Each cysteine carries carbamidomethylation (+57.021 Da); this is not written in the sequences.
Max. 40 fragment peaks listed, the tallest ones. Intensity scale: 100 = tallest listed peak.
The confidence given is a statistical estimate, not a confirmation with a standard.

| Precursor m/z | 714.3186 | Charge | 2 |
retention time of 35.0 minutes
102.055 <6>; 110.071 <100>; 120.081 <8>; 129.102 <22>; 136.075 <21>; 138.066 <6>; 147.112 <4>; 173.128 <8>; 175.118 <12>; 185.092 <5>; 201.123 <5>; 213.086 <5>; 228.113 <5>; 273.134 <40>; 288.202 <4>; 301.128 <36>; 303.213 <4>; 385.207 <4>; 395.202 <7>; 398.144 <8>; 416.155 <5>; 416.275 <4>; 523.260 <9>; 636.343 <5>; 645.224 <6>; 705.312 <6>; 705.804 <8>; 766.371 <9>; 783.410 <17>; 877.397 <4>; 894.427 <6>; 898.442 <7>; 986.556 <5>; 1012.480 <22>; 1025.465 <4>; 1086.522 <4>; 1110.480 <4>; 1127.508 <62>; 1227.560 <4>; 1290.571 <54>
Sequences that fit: {"HYDNDFIQGYR": "99%"}
Formula: C64H86N18O20
Explained intensity: 78%
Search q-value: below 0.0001
Neutral mass: 1426.623 Da
Order not shown by the fragments: G9-Y10
Ion assignments: 175.118 y1; 395.202 y3; 523.260 y4; 636.343 y5; 783.410 y6; 898.442 y7; 1012.480 y8; 1127.508 y9; 1290.571 y10; 301.128 b2; 416.155 b3; 645.224 b5; 1110.480 y9-17; 398.144 b3-18; 273.134 a2; 705.312 precursor-18^2+; 705.804 precursor-17^2+; 110.071 immonium H; 120.081 immonium F; 136.075 immonium Y

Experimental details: Sampled organism(s): Actinia fragacea. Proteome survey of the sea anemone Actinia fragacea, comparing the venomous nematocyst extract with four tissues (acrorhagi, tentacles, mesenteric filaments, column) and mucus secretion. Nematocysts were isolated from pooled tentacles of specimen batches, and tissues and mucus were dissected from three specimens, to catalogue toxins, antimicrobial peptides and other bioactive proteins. Sample conditions: material: nematocysts; extract: SDT buffer protein extract, trypsin digest. The digesting enzyme was trypsin. Measured on Q Exactive HF.